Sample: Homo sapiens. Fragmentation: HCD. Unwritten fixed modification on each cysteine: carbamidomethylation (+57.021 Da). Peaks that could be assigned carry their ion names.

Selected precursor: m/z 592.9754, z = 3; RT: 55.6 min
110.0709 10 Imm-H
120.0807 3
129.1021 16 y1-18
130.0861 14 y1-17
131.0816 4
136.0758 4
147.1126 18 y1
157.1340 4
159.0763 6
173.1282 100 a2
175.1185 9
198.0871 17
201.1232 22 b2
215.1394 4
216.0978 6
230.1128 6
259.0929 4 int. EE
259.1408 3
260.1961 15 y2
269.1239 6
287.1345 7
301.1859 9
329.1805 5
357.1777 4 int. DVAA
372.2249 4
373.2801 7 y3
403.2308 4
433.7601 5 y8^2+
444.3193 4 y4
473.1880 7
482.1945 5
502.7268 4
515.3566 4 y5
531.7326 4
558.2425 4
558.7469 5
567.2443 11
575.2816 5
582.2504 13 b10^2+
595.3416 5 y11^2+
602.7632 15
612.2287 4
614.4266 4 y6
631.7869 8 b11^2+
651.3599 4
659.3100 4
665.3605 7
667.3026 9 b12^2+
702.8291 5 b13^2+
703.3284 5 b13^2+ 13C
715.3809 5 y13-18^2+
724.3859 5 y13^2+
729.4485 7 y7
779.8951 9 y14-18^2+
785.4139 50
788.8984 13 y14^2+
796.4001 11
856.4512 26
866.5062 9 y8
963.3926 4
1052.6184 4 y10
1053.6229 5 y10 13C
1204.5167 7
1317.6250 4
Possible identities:
1. SLEEEHSVHDVAALLK [99%]
Molecular formula: C77H125N21O27
Monoisotopic mass: 1775.9054 Da
Share of listed intensity explained: 54%
Backbone bonds with an ion: 12 of 15
Protein: Rho GTPase-activating protein 6 (ARHGAP6, O43182)
Residues: 455-470
Species: Homo sapiens
Neutral mass: 1775.904 Da